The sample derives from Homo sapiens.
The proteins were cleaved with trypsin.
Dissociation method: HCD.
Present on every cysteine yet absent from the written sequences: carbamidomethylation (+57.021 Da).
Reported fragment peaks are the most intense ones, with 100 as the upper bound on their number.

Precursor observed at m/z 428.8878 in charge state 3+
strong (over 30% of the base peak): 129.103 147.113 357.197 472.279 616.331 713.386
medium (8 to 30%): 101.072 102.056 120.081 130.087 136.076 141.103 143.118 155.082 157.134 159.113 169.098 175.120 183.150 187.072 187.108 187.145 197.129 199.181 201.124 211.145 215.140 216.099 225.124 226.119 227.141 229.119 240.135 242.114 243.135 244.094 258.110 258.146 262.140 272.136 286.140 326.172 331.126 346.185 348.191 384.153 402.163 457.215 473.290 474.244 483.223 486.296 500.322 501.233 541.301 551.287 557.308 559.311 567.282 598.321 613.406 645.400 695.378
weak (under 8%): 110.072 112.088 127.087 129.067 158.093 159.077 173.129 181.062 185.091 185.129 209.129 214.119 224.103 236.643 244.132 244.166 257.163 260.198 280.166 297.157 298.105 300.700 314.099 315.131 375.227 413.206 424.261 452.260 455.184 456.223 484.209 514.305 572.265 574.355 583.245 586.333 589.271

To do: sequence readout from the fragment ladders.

The precursor appears at m/z 428.8878 with charge 3+; its neutral mass is 1283.642 Da.

y ladder (C-terminus first), start = water + proton (19.018):
y1 147.113: +128.095 = K
y2 262.140: +115.027 = D
y3 375.227: +113.087 = L/I
y4 472.279: +97.052 = P
y5 559.311: +87.032 = S
y6 616.331: +57.020 = G
y7 713.386: +97.055 = P
From the final y ion to the whole peptide (MH+): 571.26 = residues left unassigned

Reading the b ions from the N-terminus, with a proton (1.007) as the start:
b2 187.108: +186.101 = possibly S + V (order not shown)
b? 501.233: +314.125 = possibly Q + W (order not shown)
b? 572.265: +71.032 = A

Putting the steps together: <gap 186.101><gap 314.125>APGSPLDK. This is not a full sequence. L is written for L/I.

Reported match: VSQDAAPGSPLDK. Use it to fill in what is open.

186.101 = VS (calculated 186.100)
314.125 = QDA (calculated 314.123)
Calculated mass 1283.636 Da; observed 1283.642 Da.

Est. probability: 0.99
Fragment annotation: 147.113 (y1); 262.140 (y2); 375.227 (y3); 472.279 (y4); 236.643 (y4++); 559.311 (y5); 616.331 (y6); 713.386 (y7); 357.197 (y7++); 187.108 (b2); 501.233 (b5); 572.265 (b6); 129.103 (y1-H2O); 130.087 (y1-NH3); 244.132 (y2-H2O); 541.301 (y5-H2O); 598.321 (y6-H2O); 695.378 (y7-H2O); 348.191 (y7-H2O++); 169.098 (b2-H2O); 297.157 (b3-H2O); 483.223 (b5-H2O); 484.209 (b5-NH3); 159.113 (a2); 224.103 (int PGS-H2O); 226.119 (int APG); 240.135 (int AAP); 242.114 (int PGS); 258.110 (int DAA); 315.131 (int QDA); 326.172 (int PLD); 331.126 (int SQD); 402.163 (int SQDA); 413.206 (int SPLD); 567.282 (int PGSPLD); 101.072 (Q immonium)